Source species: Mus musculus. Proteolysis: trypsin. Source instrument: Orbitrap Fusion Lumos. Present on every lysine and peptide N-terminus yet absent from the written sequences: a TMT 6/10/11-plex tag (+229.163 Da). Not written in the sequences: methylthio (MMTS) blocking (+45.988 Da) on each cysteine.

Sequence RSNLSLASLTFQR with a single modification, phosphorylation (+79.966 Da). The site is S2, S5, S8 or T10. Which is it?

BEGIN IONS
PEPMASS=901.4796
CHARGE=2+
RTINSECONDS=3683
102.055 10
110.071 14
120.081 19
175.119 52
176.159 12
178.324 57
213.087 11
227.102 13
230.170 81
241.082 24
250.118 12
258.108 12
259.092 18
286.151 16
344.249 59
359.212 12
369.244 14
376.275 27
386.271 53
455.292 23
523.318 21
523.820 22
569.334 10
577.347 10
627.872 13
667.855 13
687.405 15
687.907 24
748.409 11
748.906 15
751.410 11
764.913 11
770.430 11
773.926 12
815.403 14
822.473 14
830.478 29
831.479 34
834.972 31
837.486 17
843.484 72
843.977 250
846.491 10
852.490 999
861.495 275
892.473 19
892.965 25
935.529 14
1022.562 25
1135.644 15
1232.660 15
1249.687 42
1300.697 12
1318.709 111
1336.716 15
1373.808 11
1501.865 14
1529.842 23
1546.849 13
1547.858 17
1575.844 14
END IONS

Localized to S2: RS[Phospho]NLSLASLTFQR. The observation of y_9 at 1022.562, y_10 at 1135.644 and y_11 at 1249.687 is consistent with S2 and inconsistent with S5. When tested against y_9 at 1022.562, y_10 at 1135.644 and y_11 at 1249.687, the placement at S2 holds and the placement at S8 does not. What is seen for y_9 at 1022.562, y_10 at 1135.644 and y_11 at 1249.687 fits S2 and does not fit T10.

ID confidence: 99%
Peak assignments: 120.081 imm(F), 175.119 y_1, 230.170 cleaved tag, 286.151 y_2-NH3, 386.271 b_1, 455.292 b_2-H3PO4, 569.334 b_3-H3PO4, 577.347 b_9-H3PO4++, 627.872 b_10-H3PO4++, 667.855 b_10-H2O++, 751.410 y_6, 852.490 precursor-H3PO4++, 892.473 precursor-H2O++, 892.965 precursor-NH3++, 935.529 y_8, 1022.562 y_9, 1135.644 y_10, 1232.660 y_11-NH3, 1249.687 y_11, 1318.709 y_12-H3PO4